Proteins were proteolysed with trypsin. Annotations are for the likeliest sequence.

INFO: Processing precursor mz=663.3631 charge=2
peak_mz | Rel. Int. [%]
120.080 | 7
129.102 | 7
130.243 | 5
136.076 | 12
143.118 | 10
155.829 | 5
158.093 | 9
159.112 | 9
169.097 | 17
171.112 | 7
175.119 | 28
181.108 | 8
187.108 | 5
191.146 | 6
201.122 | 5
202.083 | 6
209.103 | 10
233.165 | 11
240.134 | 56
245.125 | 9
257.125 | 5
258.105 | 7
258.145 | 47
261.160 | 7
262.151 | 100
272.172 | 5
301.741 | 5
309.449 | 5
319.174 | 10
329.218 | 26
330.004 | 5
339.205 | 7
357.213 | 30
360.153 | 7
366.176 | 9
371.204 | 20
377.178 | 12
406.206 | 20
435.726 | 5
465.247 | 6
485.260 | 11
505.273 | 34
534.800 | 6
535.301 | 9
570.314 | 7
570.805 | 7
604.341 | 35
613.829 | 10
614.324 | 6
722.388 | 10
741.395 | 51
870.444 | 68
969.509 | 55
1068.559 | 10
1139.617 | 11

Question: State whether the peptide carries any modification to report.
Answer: No modifications to list.

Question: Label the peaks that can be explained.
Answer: 175.119 = y1+; 262.151 = y2+; 319.174 = y3+; 406.206 = y4+; 505.273 = y5+; 604.341 = y6+; 741.395 = y7+; 371.204 = y7++; 870.444 = y8+; 435.726 = y8++; 969.509 = y9+; 485.260 = y9++; 534.800 = y10++; 1139.617 = y11+; 570.314 = y11++; 613.829 = y12++; 187.108 = b2+; 258.145 = b3+; 357.213 = b4+; 722.388 = b7+; 158.093 = y1-NH3+; 245.125 = y2-NH3+; 169.097 = b2-H2O+; 240.134 = b3-H2O+; 339.205 = b4-H2O+; 159.112 = a2+; 329.218 = a4+; 143.118 = internal-AV-CO; 171.112 = internal-AV; 366.176 = internal-VEH; 465.247 = internal-VVEH

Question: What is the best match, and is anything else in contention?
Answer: {"VSAVVEHVVSGSR": "99%"}

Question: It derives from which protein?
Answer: Staphylococcal nuclease domain-containing protein 1 (PTSG_03616, F2U638, Salpingoeca rosetta), residues 500 to 512.

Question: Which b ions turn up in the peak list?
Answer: b2, b3, b4 and b7.

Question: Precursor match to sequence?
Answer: Referenced to the computed m/z of 663.3622, the error is +1.3 ppm.